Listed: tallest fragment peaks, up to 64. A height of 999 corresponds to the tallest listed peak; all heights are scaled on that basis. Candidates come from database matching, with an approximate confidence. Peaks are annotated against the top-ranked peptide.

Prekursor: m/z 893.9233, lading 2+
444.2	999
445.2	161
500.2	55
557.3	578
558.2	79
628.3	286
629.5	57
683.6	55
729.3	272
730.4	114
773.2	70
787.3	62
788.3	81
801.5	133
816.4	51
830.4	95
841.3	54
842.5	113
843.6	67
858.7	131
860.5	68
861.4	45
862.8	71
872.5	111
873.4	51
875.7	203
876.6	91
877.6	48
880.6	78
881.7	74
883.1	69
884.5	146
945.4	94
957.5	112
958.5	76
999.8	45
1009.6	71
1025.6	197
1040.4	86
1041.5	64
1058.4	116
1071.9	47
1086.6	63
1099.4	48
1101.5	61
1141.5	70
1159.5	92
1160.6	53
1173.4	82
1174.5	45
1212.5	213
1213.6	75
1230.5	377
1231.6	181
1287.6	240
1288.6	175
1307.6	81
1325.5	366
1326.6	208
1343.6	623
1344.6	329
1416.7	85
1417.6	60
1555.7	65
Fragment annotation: 444.2 (y4); 628.3 (y6 +AL); 729.3 (y7 +T); 842.5 (y8 +L); 957.5 (y9 +D); 1086.6 (y10 +E); 1173.4 (y11 +S); 1287.6 (y13 +GG); 1416.7 (y14 +E); 500.2 (b5); 830.4 (b9); 945.4 (b10 +D); 1058.4 (b11 +L); 1159.5 (b12 +T); 1343.6 (b14 +AL); 1555.7 (b16 +PD); 1040.4 (b11-H2O); 1141.5 (b12-H2O); 1212.5 (b13-H2O); 1325.5 (b14-H2O); 557.3 (y5 or b6); 1230.5 (y12 or b13); 445.2 (y4 iso1); 629.5 (y6 iso1); 730.4 (y7 iso1); 843.6 (y8 iso1); 958.5 (y9 iso1); 1041.5 (b11-H2O iso1); 1160.6 (b12 iso1); 1174.5 (y11 iso1); 1288.6 (y13 iso1); 1326.6 (b14-H2O iso1); 1344.6 (b14 iso1); 1417.6 (y14 iso1)
Sequence: LEGAEGGSEDLTALPDGR - near certain
PTMs: none
Theoretical neutral mass: 1785.8381 Da
Precursor error: -3.4 ppm
Backbone bonds with an ion: 10 of 17
Precursor neutral mass: 1785.832 Da
Residues whose order the peaks leave open: L1-A4, A13-L14, P15-D16, G17-R18

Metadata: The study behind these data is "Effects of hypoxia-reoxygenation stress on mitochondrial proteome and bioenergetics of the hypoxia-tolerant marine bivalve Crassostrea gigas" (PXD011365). Derived from Magallana gigas. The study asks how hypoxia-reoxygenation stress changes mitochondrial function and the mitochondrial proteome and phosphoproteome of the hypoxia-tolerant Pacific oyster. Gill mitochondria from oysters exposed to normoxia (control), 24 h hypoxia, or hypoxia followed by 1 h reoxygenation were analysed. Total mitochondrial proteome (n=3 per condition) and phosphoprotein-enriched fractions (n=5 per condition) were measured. Sample details: material: gill mitochondria; extract: phosphoprotein-enriched mitochondrial proteins. The enzyme used for digestion was trypsin. Fragment m/z values are accurate only to about 0.5.